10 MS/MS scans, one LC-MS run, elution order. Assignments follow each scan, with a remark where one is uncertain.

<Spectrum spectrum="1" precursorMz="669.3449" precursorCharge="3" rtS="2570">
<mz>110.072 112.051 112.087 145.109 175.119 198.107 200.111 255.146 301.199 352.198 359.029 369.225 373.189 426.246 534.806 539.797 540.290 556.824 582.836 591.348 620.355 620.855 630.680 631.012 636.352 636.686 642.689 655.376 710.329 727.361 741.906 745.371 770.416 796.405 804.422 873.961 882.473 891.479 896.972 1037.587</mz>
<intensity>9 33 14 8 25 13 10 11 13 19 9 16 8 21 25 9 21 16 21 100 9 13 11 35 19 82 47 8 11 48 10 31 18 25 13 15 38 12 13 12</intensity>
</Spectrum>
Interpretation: (+144.10)-RGS(+79.97)QGDIK(+144.10)QQNGPPR
Assignment confidence: 99%
Monoisotopic mass: 2005.0098 Da
Matched intensity: 58%
Peak assignments: 175.119 is y1, 369.225 is y3, 426.246 is y4, 540.290 is y5, 796.405 is y7, 534.806 is y8²⁺, 591.348 is y9²⁺, 255.146 is y2-NH3, 352.198 is y3-NH3, 582.836 is y9-NH3²⁺, 804.422 is y14-H3PO4²⁺, 727.361 is b6-H3PO4, 556.824 is b8-H3PO4²⁺, 620.855 is b9-H3PO4²⁺, 741.906 is b11-H3PO4²⁺, 770.416 is b12-H3PO4²⁺, 636.686 is p-H3PO4³⁺, 112.087 is imm(R-NH3), 145.109 is whole tag

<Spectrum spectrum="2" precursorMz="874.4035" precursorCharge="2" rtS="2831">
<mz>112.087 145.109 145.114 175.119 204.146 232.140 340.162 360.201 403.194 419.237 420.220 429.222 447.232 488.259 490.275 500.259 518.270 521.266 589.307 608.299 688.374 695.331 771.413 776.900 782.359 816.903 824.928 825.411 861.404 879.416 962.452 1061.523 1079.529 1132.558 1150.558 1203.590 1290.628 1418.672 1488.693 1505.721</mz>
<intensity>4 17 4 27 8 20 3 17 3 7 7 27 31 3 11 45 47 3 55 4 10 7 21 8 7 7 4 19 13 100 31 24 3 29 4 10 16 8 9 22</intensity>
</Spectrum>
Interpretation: (+144.10)-SQSAAVT(+79.97)PSSSTSSAR
Assignment confidence: 99%
Monoisotopic mass: 1746.7907 Da
Matched intensity: 89%
Peak assignments: 175.119 is y1, 420.220 is y4, 521.266 is y5, 608.299 is y6, 695.331 is y7, 782.359 is y8, 879.416 is y9, 232.140 is b1, 360.201 is b2, 447.232 is b3, 518.270 is b4, 589.307 is b5, 688.374 is b6, 403.194 is y4-NH3, 861.404 is y9-H2O, 962.452 is y10-H3PO4, 1061.523 is y11-H3PO4, 1132.558 is y12-H3PO4, 1203.590 is y13-H3PO4, 1290.628 is y14-H3PO4, 429.222 is b3-H2O, 500.259 is b4-H2O, 771.413 is b7-H3PO4, 204.146 is a1, 419.237 is a3, 490.275 is a4, 825.411 is p-H3PO4²⁺, 112.087 is imm(R-NH3), 145.109 is whole tag

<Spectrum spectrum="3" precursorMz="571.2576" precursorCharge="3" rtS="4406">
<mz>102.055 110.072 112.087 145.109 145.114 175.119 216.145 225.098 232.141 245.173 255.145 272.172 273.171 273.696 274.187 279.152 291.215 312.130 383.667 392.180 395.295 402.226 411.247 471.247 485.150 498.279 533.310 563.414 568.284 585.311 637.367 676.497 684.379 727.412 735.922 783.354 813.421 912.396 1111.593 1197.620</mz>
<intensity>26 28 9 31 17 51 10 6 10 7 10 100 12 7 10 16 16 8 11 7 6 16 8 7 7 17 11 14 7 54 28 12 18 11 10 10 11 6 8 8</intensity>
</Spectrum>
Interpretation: (+144.10)-AWS(+79.97)SQDEVSSHVR
Assignment confidence: 75%
Alternatives: (+144.10)-AWSS(+79.97)QDEVSSHVR (confidence 20%)
The doubt is over which residue is modified.
Peak assignments (top candidate): 175.119 is y1, 274.187 is y2, 411.247 is y3, 498.279 is y4, 585.311 is y5, 684.379 is y6, 813.421 is y7, 216.145 is b1, 402.226 is b2, 568.284 is y5-NH3, 471.247 is b3-H3PO4, 312.130 is int. SSH, 102.055 is imm(E), 110.072 is imm(H), 112.087 is imm(R-NH3), 145.109 is whole tag

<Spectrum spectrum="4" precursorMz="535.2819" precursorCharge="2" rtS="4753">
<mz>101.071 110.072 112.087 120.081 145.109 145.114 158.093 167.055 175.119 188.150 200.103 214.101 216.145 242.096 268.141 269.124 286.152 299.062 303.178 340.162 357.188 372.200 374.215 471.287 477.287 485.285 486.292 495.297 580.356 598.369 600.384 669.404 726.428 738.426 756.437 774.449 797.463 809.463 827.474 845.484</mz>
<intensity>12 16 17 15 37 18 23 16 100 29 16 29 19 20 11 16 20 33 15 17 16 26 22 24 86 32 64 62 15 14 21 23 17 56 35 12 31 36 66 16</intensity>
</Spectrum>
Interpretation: (+144.10)-ASS(+79.97)LLAQR
Assignment confidence: 80%
Alternatives: (+144.10)-AS(+79.97)SLLAQR (confidence 15%)
The doubt is over which residue is modified.
Peak assignments (top candidate): 175.119 is y1, 374.215 is y3, 600.384 is y5, 216.145 is b1, 303.178 is b2, 158.093 is y1-NH3, 286.152 is y2-NH3, 357.188 is y3-NH3, 756.437 is y7-H3PO4, 372.200 is b3-H3PO4, 485.285 is b4-H3PO4, 598.369 is b5-H3PO4, 669.404 is b6-H3PO4, 797.463 is b7-H3PO4, 188.150 is a1, 486.292 is p-H3PO4²⁺, 200.103 is int. AQ, 101.071 is imm(Q), 112.087 is imm(R-NH3), 145.109 is whole tag

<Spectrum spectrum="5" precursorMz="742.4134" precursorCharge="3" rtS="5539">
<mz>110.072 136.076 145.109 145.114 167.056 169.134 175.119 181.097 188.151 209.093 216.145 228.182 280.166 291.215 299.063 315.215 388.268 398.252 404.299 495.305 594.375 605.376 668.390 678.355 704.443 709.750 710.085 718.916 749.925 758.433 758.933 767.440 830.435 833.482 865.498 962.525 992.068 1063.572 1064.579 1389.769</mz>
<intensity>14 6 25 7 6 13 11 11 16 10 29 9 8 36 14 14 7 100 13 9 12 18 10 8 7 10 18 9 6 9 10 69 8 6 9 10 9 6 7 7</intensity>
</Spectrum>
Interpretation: (+144.10)-AVT(+79.97)PVPTK(+144.10)TEEVSNLK(+144.10)
Assignment confidence: 99%
Monoisotopic mass: 2224.2081 Da
Matched intensity: 76%
Peak assignments: 291.215 is y1, 404.299 is y2, 605.376 is y4, 704.443 is y5, 833.482 is y6, 962.525 is y7, 1063.572 is y8, 668.390 is y9²⁺, 718.916 is y10²⁺, 767.440 is y11²⁺, 865.498 is y13²⁺, 216.145 is b1, 315.215 is b2, 758.433 is y11-H2O²⁺, 758.933 is y11-NH3²⁺, 398.252 is b3-H3PO4, 495.305 is b4-H3PO4, 594.375 is b5-H3PO4, 188.151 is a1, 709.750 is p-H3PO4³⁺, 830.435 is int. PTK(+144.10)TEE, 145.109 is whole tag, 710.085 is p-H3PO4³⁺ 13C, 1064.579 is y8 13C

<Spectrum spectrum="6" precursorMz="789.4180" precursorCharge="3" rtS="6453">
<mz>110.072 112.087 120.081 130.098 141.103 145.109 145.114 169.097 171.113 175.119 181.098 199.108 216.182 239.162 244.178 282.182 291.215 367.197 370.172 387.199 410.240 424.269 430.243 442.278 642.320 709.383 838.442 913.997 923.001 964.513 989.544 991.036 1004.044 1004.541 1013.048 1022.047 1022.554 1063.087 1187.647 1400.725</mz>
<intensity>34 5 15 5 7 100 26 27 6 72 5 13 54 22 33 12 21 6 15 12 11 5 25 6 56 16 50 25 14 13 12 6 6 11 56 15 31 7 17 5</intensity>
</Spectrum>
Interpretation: (+144.10)-VPTPALQPVSRAS(+79.97)PVPGTPDR
Assignment confidence: 75%
Alternatives: (+144.10)-VPTPALQPVS(+79.97)RASPVPGTPDR (confidence 15%)
The doubt is over which residue is modified.
Peak assignments (top candidate): 175.119 is y1, 387.199 is y3, 642.320 is y6, 838.442 is y8, 244.178 is b1, 442.278 is b3, 370.172 is y3-NH3, 709.383 is y14-H3PO4²⁺, 913.997 is y18-H3PO4²⁺, 964.513 is y19-H3PO4²⁺, 1013.048 is y20-H3PO4²⁺, 424.269 is b3-H2O, 216.182 is a1, 141.103 is int. PA-CO, 169.097 is int. PA, 171.113 is int. PT-CO, 181.098 is int. PT-H2O, 199.108 is int. PT, 282.182 is int. PAL, 367.197 is int. PTPA, 410.240 is int. PALQ, 112.087 is imm(R-NH3), 145.109 is whole tag

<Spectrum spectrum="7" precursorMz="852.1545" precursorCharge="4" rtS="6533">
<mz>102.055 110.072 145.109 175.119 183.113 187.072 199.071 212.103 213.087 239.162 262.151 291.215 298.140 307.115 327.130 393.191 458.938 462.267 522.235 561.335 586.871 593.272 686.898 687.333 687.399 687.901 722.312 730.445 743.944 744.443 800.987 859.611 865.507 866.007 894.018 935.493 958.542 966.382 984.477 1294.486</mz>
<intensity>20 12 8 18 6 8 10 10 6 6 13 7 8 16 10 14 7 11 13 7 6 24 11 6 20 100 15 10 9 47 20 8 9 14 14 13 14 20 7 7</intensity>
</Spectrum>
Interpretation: (+144.10)-GK(+144.10)K(+144.10)LPSESDLLEGEVT(+79.97)DEDEEAEMSR
Assignment confidence: 99%
Monoisotopic mass: 3404.5908 Da
Matched intensity: 67%
Peak assignments: 175.119 is y1, 262.151 is y2, 393.191 is y3, 522.235 is y4, 593.272 is y5, 722.312 is y6, 966.382 is y8, 859.611 is b4, 586.871 is b7²⁺, 687.901 is b9²⁺, 458.938 is b9³⁺, 744.443 is b10²⁺, 800.987 is b11²⁺, 865.507 is b12²⁺, 894.018 is b13²⁺, 958.542 is b14²⁺, 187.072 is int. EG, 102.055 is imm(E), 145.109 is whole tag, 866.007 is b12²⁺ 13C

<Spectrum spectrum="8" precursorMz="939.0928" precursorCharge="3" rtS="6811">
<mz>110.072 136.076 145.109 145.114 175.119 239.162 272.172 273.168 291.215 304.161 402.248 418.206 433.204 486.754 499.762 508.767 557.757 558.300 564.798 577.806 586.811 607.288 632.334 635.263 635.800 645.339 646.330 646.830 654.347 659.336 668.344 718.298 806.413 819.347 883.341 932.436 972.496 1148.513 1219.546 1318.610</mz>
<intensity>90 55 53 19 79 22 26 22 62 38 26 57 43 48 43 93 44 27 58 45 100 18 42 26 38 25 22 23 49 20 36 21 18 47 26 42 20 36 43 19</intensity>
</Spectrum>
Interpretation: (+144.10)-QTS(+79.97)K(+144.10)GEDVGYVASEITM(+15.99)SDEER
Assignment confidence: 50%
Alternatives: (+144.10)-QT(+79.97)SK(+144.10)GEDVGYVASEITM(+15.99)SDEER (confidence 40%)
The doubt is over which residue is modified.
Peak assignments (top candidate): 175.119 is y1, 304.161 is y2, 433.204 is y3, 635.263 is y5, 883.341 is y7, 273.168 is b1, 557.757 is b7²⁺, 607.288 is b8²⁺, 635.800 is b9²⁺, 718.298 is y6-CH4SO, 819.347 is y7-CH4SO, 932.436 is y8-CH4SO, 1148.513 is y10-CH4SO, 1219.546 is y11-CH4SO, 1318.610 is y12-CH4SO, 508.767 is b7-H3PO4²⁺, 558.300 is b8-H3PO4²⁺, 586.811 is b9-H3PO4²⁺, 668.344 is b10-H3PO4²⁺, 136.076 is imm(Y), 145.109 is whole tag

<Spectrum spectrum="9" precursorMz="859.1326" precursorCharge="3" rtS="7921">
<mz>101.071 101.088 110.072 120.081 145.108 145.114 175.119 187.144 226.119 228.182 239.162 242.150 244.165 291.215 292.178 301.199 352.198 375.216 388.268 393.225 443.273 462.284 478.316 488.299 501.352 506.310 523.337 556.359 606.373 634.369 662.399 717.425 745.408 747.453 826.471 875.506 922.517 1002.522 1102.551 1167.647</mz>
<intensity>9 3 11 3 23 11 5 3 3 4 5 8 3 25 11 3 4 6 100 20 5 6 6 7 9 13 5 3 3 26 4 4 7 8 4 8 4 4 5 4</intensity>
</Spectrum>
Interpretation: (+144.10)-FTIQLQLSQK(+144.10)S(+79.97)SESELPK(+144.10)
Assignment confidence: 40%
Alternatives: (+144.10)-FTIQLQLSQK(+144.10)SS(+79.97)ESELPK(+144.10) (confidence 40%); (+144.10)-FTIQLQLS(+79.97)QK(+144.10)SSESELPK(+144.10) (confidence 15%)
The doubt is over which residue is modified.
Peak assignments (top candidate): 291.215 is y1, 388.268 is y2, 501.352 is y3, 717.425 is y5, 292.178 is b1, 393.225 is b2, 506.310 is b3, 634.369 is b4, 747.453 is b5, 875.506 is b6, 1002.522 is y8-H3PO4, 745.408 is y11-H3PO4²⁺, 922.517 is y14-H3PO4²⁺, 375.216 is b2-H2O, 488.299 is b3-H2O, 478.316 is a3, 606.373 is a4, 826.471 is p-H3PO4³⁺, 242.150 is int. IQ, 101.071 is imm(Q), 120.081 is imm(F), 145.108 is whole tag

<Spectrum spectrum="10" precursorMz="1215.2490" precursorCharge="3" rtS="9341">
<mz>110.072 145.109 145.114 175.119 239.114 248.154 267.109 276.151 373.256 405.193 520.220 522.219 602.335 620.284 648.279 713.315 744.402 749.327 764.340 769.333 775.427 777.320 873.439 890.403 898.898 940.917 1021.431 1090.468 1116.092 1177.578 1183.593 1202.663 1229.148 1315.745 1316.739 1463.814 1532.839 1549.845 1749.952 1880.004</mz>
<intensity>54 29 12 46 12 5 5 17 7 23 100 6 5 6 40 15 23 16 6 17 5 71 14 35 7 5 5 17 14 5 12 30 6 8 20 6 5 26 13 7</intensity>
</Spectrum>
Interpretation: (+144.10)-MEDQELMS(+79.97)PEHTLETVSFLGK(+144.10)ENQEVVR
Assignment confidence: 95%
Alternatives: (+144.10)-MEDQELMSPEHT(+79.97)LETVSFLGK(+144.10)ENQEVVR (confidence 5%)
The doubt is over which residue is modified.
Monoisotopic mass: 3642.7191 Da
Matched intensity: 81%
Peak assignments (top candidate): 175.119 is y1, 373.256 is y3, 744.402 is y6, 873.439 is y7, 1202.663 is y9, 1315.745 is y10, 1549.845 is y12, 775.427 is y12²⁺, 1749.952 is y14, 276.151 is b1, 405.193 is b2, 520.220 is b3, 648.279 is b4, 777.320 is b5, 890.403 is b6, 1090.468 is b8-H3PO4, 898.898 is b14-H3PO4²⁺, 248.154 is a1, 620.284 is a4, 749.327 is a5, 239.114 is int. HT, 267.109 is int. EH, 110.072 is imm(H), 145.109 is whole tag

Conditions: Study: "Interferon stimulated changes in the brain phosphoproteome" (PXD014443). Sample species: Mus musculus. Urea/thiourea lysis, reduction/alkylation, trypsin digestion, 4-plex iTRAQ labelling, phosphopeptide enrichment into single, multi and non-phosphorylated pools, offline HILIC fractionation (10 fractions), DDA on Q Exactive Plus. Sample conditions: material: primary astrocytes; extract: singly phosphorylated peptides; fraction: 2. Digestion was done with trypsin.